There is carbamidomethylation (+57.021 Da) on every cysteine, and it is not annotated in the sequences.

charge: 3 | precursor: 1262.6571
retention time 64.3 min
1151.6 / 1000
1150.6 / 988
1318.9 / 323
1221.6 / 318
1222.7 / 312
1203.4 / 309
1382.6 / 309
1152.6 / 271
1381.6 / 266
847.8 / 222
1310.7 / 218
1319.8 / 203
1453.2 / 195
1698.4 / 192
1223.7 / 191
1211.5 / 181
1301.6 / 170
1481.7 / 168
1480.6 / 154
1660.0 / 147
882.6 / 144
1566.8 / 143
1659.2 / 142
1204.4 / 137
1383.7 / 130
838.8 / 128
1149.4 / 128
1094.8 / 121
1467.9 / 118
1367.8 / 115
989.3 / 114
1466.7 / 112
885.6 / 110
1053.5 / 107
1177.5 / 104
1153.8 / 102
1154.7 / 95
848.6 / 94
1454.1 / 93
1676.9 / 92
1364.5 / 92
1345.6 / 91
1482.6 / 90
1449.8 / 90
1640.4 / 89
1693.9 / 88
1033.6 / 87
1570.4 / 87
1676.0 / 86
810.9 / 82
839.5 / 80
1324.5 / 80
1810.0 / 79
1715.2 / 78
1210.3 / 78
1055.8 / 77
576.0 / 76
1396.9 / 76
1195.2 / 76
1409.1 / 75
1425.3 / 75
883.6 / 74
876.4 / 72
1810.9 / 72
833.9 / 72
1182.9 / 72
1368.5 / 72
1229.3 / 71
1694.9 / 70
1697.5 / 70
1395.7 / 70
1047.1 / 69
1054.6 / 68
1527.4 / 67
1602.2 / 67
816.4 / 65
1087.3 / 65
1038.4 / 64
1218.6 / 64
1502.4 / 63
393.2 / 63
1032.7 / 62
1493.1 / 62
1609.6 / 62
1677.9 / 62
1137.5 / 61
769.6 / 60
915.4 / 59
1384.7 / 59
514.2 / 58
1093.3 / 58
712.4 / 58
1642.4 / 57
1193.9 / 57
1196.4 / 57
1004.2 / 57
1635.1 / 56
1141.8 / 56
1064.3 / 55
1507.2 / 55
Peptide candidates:
1) KNNLGELINTLNAAKVPADTEVVCAPPTAYIDFAR, probability 0.99
Modified residues: only the fixed ones
Molecular formula: C167H269N45O53S
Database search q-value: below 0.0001
From protein: Triosephosphate isomerase (TPI1, Q5E956)
Measured neutral mass: 3784.949 Da
Order not shown by the fragments: K1-L4, G5-I8, N9-T10, L11-V16, P17-D19, T20-V22, P27-D32, F33-R35
Fragment ions: y3 (393.2), y10^2 (576.0), b16^2 (847.8), b8 (882.6), b8 13C (883.6), b19^2 (989.3), y19^2 (1047.1), y9 (1053.5), y9 13C (1054.6), y10 (1150.6), y21-H2O^2 (1151.6), b23^2 (1203.4), y11 (1221.6), b25^2 (1318.9), y25^2 (1345.6), y12 (1381.6), b14-NH3 (1449.8), y27^2 (1453.2), b14 or b28^2 (1466.7), y13 (1480.6), y13 13C (1481.7), y31^2 (1659.2), b16-H2O (1676.0), b16 (1693.9), b16 13C (1694.9), b32^2 (1697.5)

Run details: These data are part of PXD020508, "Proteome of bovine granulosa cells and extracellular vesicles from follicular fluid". The sample material stems from Bos taurus. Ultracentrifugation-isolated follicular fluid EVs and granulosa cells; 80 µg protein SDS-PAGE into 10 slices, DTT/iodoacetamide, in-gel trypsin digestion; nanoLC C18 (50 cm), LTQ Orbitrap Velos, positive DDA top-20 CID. Recorded for this sample: material: granulosa cells; setting: small antral follicles 3-6 mm; extract: SDS-PAGE 10 bands, in-gel trypsin digest. The peptides come from proteins digested with trypsin. What were the spectra measured on? LTQ Orbitrap Velos. Fragment tolerance: 0.5 m/z.